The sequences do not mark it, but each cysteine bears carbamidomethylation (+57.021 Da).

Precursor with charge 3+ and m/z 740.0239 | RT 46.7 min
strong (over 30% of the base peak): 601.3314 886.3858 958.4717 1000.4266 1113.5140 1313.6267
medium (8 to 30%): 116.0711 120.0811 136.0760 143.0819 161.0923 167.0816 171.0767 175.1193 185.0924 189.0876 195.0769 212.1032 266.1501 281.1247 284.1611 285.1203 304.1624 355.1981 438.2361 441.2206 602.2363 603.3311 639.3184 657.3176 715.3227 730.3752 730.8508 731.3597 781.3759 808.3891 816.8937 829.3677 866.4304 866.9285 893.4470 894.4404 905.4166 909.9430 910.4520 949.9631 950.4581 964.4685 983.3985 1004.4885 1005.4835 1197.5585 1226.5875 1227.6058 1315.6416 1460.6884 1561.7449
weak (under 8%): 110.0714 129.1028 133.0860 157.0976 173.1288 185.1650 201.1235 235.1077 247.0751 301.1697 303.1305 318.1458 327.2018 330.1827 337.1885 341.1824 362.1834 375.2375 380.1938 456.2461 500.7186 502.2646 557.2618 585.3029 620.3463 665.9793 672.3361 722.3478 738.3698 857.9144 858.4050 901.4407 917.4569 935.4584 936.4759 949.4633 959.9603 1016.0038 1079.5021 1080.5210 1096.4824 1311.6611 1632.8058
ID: STNPSVATFSLINGN(+0.98)ICHER (very strong, 99%)
Monoisotopic mass: 2217.0484 Da
Error: +0.6 ppm
Matched intensity: 63%
Protein: Gastrin-releasing peptide receptor (GRPR, P30550)
Protein positions: 363-382
Organism: Homo sapiens
Order taken from the database: S1-T2, N15-C17
Assignments:
ion	m/z
H immonium	110.0714
F immonium	120.0811
internal-PS-CO	157.0976
a2	161.0923
internal-PS-H2O	167.0816
b2-H2O	171.0767
internal-SL-CO	173.1288
y1	175.1193
internal-PS	185.0924
b2	189.0876
internal-SL	201.1235
internal-NP	212.1032
internal-FS	235.1077
internal-PSV-H2O	266.1501
internal-PSV	284.1611
b3-H2O	285.1203
b3	303.1305
y2	304.1624
internal-PSVA	355.1981
y3	441.2206
internal-PSVAT	456.2461
y8^2	500.7186
y9^2	557.2618
y17^3	639.3184
b7	657.3176
y12^2	730.8508
y13^2	781.3759
y14-NH3^2	808.3891
y14^2	816.8937
y6	829.3677
y15-NH3^2	857.9144
y15^2	866.4304
y15^2+i	866.9285
y7	886.3858
y16-NH3^2	901.4407
y16^2	909.9430
y16^2+i	910.4520
y17-H2O^2	949.4633
y17-NH3^2	949.9631
y17-NH3^2+i	950.4581
y17^2	958.4717
y8-NH3	983.3985
y8	1000.4266
y9-NH3	1096.4824
y9	1113.5140
y10	1226.5875
y11	1313.6267
b13-NH3	1315.6416
y12	1460.6884
y13	1561.7449

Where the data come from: The material is from Homo sapiens. Enzyme: trypsin. Method used for fragmentation: HCD.